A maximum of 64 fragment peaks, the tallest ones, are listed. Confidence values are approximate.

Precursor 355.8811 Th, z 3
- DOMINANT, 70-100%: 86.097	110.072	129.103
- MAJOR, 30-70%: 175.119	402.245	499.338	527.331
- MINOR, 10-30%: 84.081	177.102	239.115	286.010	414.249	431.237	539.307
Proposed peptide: RLSGLHQVR
P(correct): 99%
Elemental formula: C45H80N18O12
Intensity explained: 72%
Order taken from the database: R1-G4, Q7-V8
Annotated peaks:
m/z 86.097: imm L/I
m/z 110.072: imm H
m/z 175.119: y_1
m/z 402.245: y_3
m/z 414.249: b_4
m/z 499.338: a_5
m/z 527.331: b_5
m/z 539.307: y_4

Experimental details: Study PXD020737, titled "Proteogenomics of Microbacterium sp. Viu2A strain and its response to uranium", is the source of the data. Organism of origin: Microbacterium sp. The digestion used trypsin. The mass spectrometer used for acquisition was Q Exactive HF.